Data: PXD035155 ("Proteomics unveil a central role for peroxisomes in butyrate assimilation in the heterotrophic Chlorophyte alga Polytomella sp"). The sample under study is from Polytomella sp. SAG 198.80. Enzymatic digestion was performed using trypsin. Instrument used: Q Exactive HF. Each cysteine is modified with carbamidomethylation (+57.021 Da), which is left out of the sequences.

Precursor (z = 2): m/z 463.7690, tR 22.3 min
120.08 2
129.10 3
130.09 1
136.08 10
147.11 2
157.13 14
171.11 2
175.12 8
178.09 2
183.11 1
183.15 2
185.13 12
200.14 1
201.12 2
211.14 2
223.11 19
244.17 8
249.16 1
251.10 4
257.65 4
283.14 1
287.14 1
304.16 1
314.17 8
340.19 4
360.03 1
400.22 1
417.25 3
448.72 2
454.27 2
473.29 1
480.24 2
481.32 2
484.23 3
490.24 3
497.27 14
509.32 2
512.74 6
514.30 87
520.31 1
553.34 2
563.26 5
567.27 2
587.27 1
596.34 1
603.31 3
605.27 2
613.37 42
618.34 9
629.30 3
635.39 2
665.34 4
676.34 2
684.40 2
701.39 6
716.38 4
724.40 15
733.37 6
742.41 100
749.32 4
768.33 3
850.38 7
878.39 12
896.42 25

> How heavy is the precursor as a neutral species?
925.523 Da. Working: subtract the proton mass 1.00728 from the m/z, then multiply by 2.

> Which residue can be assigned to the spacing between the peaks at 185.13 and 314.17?
Spacing 129.04 -> glutamate (E), residue mass 129.04.

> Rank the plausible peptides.
ALEVPLER - almost certain

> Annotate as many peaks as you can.
a2 157.13
y1 175.12
PL-CO internal 183.15
b2 185.13
PL internal 211.14
y4 2+ 257.65
y2-NH3 287.14
y2 304.16
b3 314.17
PLE internal 340.19
y3-NH3 400.22
y3 417.25
y4-NH3 497.27
y4 514.30
y5-NH3 596.34
y5 613.37
y6-H2O 724.40
y6 742.41

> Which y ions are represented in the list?
y1, y2, y3, y4, y5 and y6.

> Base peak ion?
The peak at m/z 742.41 comes from y6, that is, the last 6 residues (EVPLER), charge 1+.